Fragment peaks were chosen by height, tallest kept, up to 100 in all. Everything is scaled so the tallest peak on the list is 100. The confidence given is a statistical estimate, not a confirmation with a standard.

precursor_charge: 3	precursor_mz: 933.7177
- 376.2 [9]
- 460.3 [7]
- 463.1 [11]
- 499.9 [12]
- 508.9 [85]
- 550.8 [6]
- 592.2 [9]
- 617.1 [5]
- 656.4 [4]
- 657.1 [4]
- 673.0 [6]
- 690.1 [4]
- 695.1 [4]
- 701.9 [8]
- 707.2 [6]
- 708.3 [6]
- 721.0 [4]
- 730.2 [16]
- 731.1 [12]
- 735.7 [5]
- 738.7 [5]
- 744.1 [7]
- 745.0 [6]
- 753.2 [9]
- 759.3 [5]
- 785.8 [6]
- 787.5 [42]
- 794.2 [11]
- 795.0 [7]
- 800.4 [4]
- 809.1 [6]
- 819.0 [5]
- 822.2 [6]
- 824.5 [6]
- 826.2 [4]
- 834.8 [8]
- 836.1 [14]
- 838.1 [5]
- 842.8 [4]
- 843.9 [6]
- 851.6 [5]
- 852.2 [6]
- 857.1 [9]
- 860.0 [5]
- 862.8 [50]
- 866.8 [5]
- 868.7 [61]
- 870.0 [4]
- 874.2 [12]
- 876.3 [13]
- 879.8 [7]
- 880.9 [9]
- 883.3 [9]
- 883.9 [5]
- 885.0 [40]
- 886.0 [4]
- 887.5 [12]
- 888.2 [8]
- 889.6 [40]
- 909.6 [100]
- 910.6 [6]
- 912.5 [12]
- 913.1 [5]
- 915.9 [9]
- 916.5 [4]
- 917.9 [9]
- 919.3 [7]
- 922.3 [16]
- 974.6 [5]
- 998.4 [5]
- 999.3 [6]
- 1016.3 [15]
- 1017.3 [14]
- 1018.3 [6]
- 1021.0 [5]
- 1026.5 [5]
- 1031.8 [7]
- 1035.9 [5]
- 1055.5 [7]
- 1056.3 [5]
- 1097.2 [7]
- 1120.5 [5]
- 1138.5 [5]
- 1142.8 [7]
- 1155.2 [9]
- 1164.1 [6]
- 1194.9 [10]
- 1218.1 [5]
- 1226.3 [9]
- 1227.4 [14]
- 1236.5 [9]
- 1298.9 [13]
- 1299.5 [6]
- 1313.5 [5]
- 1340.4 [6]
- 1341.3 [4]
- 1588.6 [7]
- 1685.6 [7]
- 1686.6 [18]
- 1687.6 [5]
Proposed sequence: (tmt)-GNSELS(ph)EAENM(ox)DT(ph)PPDDESK(tmt) (80%); or (tmt)-GNS(ph)ELSEAENM(ox)DT(ph)PPDDESK(tmt) (15%)
Positional isomers that this scan does not fully resolve.
From protein: Interleukin enhancer-binding factor 3 (Ilf3, Q9Z1X4)
Residues: 55-74
Organism: Mus musculus
Ion assignments (top candidate): 508.9: y7++; 787.5: y11++; 730.2: b5 or y10++; 1016.3: y7; 887.5: y13++; 463.1: y2; 1226.3: b9; 592.2: y3; 753.2: b12-H3PO4++; 883.3: b13-H2O++; 376.2: y1; 919.3: y6; 744.1: b11++; 1097.2: b8; 1340.4: b10; 822.2: y5; 707.2: y4; 617.1: b4; 1341.3: b10 isotope

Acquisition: The sample derives from Mus musculus. Peptides were produced with trypsin as the protease. The technique used to fragment the peptides was CID. Fragment masses are of low resolution, good to about 0.5 m/z.